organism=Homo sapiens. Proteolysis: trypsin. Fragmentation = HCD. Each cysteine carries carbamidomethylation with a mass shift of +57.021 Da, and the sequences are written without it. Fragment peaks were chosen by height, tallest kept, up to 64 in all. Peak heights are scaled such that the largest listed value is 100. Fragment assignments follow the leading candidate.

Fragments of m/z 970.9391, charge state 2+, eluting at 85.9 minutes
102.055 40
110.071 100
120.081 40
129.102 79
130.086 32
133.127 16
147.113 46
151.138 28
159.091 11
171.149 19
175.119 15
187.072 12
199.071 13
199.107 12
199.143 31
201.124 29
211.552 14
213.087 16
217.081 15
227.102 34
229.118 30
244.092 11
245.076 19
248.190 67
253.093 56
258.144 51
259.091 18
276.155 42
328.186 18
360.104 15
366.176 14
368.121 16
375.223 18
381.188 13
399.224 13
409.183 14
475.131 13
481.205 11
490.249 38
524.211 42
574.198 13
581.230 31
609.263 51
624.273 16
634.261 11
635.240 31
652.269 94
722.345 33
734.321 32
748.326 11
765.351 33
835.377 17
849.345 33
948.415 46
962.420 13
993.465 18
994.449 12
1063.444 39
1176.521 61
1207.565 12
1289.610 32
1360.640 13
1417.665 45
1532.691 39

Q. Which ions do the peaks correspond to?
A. 147.113 y1+ +K, 276.155 y2+ +E, 375.223 y3+ +V, 490.249 y4+ +D, 734.321 y6+ +ED, 849.345 y7+ +D, 948.415 y8+ +V, 1063.444 y9+ +D, 1176.521 y10+ +L, 1289.610 y11+ +I, 1360.640 y12+ +A, 1417.665 y13+ +G, 1532.691 y14+ +D, 835.377 y15++ +H, 409.183 b3+ +[Carbamyl]-LDH, 524.211 b4+ +D, 581.230 b5+ +G, 652.269 b6+ +A, 765.351 b7+ +I, 993.465 b9+ +LD, 1207.565 b11+ +VD, 130.086 y1-NH3+, 258.144 y2-H2O+, 634.261 b6-H2O+, 129.102 a1+, 381.188 a3+, 624.273 a6+, 962.420 parent-NH3++, 201.124 int(LD-CO), 217.081 int(DE-CO), 229.118 int(LD), 244.092 int(DGA), 245.076 int(DE), 253.093 int(DH), 328.186 int(LDV), 360.104 int(DED), 368.121 int(DHD), 475.131 int(DEDD), 102.055 imm(E), 110.071 imm(H)

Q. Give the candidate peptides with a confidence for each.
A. [Carbamyl]-LDHDGAILDVDEDDVEK - 99%

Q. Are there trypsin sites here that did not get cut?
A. Zero missed sites.